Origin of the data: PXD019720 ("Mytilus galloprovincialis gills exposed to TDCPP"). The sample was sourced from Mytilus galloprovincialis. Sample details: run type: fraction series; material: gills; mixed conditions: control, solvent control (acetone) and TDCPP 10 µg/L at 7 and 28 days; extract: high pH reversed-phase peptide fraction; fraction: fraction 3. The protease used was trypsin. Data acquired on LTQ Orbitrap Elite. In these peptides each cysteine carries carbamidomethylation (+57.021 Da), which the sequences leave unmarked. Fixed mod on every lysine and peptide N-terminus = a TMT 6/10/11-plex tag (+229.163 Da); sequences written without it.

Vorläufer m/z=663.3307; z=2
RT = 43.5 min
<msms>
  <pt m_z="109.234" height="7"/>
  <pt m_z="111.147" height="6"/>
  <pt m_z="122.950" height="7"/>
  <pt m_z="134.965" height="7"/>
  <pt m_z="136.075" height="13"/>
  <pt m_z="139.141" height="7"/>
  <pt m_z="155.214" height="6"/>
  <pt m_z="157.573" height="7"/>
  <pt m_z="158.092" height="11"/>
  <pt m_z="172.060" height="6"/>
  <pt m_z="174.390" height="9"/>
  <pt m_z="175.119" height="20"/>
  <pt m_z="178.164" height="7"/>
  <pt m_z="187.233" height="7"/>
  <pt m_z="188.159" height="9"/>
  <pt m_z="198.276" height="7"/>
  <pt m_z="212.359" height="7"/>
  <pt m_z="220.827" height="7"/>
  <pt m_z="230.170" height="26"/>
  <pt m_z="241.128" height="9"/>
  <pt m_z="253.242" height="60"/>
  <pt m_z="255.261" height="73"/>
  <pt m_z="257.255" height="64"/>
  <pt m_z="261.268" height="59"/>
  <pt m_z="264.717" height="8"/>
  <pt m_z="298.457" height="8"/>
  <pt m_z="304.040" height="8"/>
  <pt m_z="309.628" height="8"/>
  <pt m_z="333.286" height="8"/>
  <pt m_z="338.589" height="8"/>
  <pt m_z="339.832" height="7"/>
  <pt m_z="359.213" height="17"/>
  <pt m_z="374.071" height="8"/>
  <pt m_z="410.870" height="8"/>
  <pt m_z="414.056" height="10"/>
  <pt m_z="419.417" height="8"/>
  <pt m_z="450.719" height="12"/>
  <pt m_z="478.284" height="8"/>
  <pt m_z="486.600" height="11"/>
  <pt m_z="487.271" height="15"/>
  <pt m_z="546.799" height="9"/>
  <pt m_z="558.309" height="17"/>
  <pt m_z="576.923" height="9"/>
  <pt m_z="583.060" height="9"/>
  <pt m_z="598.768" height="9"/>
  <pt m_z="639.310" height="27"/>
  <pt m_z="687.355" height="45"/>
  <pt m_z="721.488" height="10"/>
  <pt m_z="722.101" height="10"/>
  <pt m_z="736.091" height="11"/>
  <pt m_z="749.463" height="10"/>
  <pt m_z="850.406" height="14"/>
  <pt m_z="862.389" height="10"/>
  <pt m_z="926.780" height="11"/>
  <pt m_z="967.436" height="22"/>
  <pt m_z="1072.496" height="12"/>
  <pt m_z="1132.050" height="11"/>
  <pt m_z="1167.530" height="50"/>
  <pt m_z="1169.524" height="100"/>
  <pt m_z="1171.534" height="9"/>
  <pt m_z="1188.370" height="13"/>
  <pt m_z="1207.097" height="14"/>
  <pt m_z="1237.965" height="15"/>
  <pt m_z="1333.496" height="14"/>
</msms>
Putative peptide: EQAEYEATR [99%]
PTMs: only the fixed ones
Calculated monoisotopic mass: 1324.6462 Da
Error: +0.5 ppm
Bond coverage: 6 of 8
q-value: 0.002
Source protein: Thyroglobulin type-1 domain-containing protein (MGAL_10B089008, A0A8B6C4T2)
Protein positions: 231-239
Organism: Mytilus galloprovincialis
Measured neutral mass: 1324.647 Da
Residues the ladder does not order: E6-T8
Ions assigned: imm(Y) = 136.075, y1-NH3 = 158.092, y1 = 175.119, intact tag = 230.170, b1 = 359.213, b2 = 487.271, b3 = 558.309, y5 = 639.310, b4 = 687.355, b5 = 850.406